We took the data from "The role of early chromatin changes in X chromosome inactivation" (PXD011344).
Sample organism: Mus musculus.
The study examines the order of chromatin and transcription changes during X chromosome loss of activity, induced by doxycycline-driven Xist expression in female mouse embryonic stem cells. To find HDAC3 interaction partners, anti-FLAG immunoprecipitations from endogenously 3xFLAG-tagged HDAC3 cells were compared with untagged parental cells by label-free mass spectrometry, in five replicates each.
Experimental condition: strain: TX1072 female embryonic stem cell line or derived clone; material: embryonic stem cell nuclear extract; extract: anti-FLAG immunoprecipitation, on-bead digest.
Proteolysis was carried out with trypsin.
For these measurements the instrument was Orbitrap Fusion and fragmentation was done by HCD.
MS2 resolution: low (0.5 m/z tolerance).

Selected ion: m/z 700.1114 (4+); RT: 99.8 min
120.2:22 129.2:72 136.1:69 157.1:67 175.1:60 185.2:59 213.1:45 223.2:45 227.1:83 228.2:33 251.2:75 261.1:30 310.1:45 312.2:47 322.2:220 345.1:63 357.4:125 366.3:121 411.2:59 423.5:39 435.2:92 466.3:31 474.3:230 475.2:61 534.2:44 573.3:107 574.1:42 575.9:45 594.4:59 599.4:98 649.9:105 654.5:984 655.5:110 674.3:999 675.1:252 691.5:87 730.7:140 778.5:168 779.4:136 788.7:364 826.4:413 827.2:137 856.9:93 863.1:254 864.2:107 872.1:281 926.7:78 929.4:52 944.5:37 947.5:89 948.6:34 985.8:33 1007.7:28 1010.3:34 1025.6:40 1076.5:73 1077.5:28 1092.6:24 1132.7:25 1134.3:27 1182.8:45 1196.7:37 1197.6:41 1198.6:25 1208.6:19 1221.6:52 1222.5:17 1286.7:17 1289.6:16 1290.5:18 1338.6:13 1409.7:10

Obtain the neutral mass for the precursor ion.
2796.416 Da; that is (m/z − 1.00728) times 4.

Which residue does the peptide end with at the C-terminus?
R (arginine).

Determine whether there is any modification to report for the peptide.
No, nothing to report.

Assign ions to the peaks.
- 175.1: y_1
- 345.1: y_3
- 474.3: y_4
- 366.3: y_6²⁺
- 947.5: y_8
- 1076.5: y_9
- 1338.6: y_11
- 674.3: y_17³⁺
- 1132.7: y_19²⁺
- 788.7: y_20³⁺
- 826.4: y_21³⁺
- 872.1: y_22³⁺
- 185.2: b_2
- 322.2: b_3
- 435.2: b_4
- 534.2: b_5
- 778.5: b_7
- 730.7: b_13²⁺
- 475.2: y_4+i
- 948.6: y_8+i
- 1077.5: y_9+i

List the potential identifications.
ALHLVEDLRGLLEMMETDEKEGLR
Probability: 0.99

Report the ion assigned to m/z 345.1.
Assignment for m/z 345.1: y_3, i.e. the last 3 residues (GLR), charge 1+.

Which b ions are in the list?
b2, b3, b4, b5, b7 and b13.

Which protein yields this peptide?
Liprin-beta-1 (Ppfibp1, Q8C8U0), residues 48 to 71.

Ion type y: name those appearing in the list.
y1, y3, y4, y6, y8, y9, y11, y17, y19, y20, y21 and y22.